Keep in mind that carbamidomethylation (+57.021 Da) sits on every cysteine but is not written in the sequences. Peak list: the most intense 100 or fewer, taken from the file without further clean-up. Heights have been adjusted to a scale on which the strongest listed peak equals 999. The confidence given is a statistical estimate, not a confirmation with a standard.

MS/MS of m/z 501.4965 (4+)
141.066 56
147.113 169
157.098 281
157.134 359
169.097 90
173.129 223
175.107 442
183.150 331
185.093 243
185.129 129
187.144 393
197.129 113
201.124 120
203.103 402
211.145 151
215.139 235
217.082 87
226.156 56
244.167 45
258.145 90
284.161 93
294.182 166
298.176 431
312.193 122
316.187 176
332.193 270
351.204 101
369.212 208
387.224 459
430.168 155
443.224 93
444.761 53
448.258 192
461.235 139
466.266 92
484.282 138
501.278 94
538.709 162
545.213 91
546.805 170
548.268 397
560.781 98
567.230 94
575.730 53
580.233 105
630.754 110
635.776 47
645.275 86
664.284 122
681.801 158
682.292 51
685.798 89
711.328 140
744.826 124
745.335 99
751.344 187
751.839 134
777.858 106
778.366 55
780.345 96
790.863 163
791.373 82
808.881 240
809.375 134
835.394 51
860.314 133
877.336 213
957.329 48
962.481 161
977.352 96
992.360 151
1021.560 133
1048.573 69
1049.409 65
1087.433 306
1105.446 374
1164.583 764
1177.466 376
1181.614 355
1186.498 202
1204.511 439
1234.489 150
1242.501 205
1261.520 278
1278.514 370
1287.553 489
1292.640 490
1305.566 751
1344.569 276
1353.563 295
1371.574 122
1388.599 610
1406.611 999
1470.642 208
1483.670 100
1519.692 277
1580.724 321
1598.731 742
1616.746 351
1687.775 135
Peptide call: TTLAPLTTVIDQYSEGQK with a calcium ion in place of two protons (+37.947 Da); the site is not settled 0.90
Source protein: Biotin carboxylase (SMACR_09567, A0A8S8ZG96)
Species: Sordaria macrospora
Observed mass: 2001.957 Da
Assigned peaks:
y1: 147.113
int LA-28: 157.134
int AP: 169.097
int TV-28: 173.129
a2: 175.107
int PL-28: 183.150
b2-18: 185.093
int LA: 185.129
int TL-28: 187.144
int TL-18: 197.129
int TV: 201.124
b2: 203.103
int PL: 211.145
int TL: 215.139
int SE: 217.082
y2-17: 258.145
int PLT-18: 294.182
b3-18: 298.176
int PLT: 312.193
b3: 316.187
y3: 332.193
b4-18: 369.212
b4: 387.224
y4-18: 443.224
y4: 461.235
b5-18: 466.266
b5: 484.282
y5: 548.268
y6: 711.328
y13-18^2: 751.344
y13-18^2 M+1: 751.839
y14^2: 808.881
y14^2 M+1: 809.375
y15-18^2: 835.394
y8: 992.360
y9-18: 1087.433
y9: 1105.446
b11: 1164.583
y10-18: 1186.498
y10: 1204.511
y11-18: 1287.553
b12: 1292.640
y11: 1305.566
y12-18: 1388.599
y12: 1406.611
y13: 1519.692
y14-18: 1598.731
y14: 1616.746
y15: 1687.775

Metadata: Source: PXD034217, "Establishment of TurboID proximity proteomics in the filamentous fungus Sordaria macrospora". Source species: Sordaria macrospora. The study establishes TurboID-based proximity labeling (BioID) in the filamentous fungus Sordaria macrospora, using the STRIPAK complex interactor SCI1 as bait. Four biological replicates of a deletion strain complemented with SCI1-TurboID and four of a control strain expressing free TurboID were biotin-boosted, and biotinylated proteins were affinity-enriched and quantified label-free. Experimental condition: material: mycelium; medium: Sordaria Westergaard's medium with 50 nM biotin and 40 mg/L arginine; time: 4 days growth; treatment: biotin boost 10 µM, 30 min; extract: biotin affinity purification (Strep-Tactin). Digested with trypsin. Acquisition was done on Q Exactive HF. Fragment peaks have been charge-reduced to 1+ wherever their charge could be determined.